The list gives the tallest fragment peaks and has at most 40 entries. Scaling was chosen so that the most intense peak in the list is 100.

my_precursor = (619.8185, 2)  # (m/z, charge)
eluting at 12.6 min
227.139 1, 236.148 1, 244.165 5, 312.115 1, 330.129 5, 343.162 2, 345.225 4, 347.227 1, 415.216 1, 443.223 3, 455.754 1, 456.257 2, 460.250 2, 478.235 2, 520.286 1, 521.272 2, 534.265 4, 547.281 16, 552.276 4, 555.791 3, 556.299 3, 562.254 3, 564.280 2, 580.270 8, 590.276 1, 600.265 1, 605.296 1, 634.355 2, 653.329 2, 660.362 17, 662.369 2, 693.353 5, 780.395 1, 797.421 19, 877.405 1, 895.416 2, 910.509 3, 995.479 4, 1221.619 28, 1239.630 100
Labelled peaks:
y2	244.165
b8	995.479
y5	634.355
b3	343.162
b5	605.296
y2-NH3	227.139
Top candidate: INDYVFKDPK
Match confidence: likely, 80%
Also possible: INDVYFKDPK (long shot, 10%)
These differ by one swap of neighbours.
Apparently also in the isolation window: EAELHISDAVR/2 at m/z 620.32, with b3 330.129, y3 345.225, y4 460.250, y5 547.281, b5 580.270, b6 693.353, y7 797.421, b8 895.416, y8 910.509

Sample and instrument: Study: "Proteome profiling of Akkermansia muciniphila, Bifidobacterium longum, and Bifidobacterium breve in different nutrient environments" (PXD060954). Species sampled: Akkermansia muciniphila ATCC BAA-835. Sample details: strain: ATCC BAA-835; treatment: monoculture; medium: BHI base medium; material: cell pellet; time: 24 h. Digest: trypsin. Instrument of acquisition: timsTOF Pro.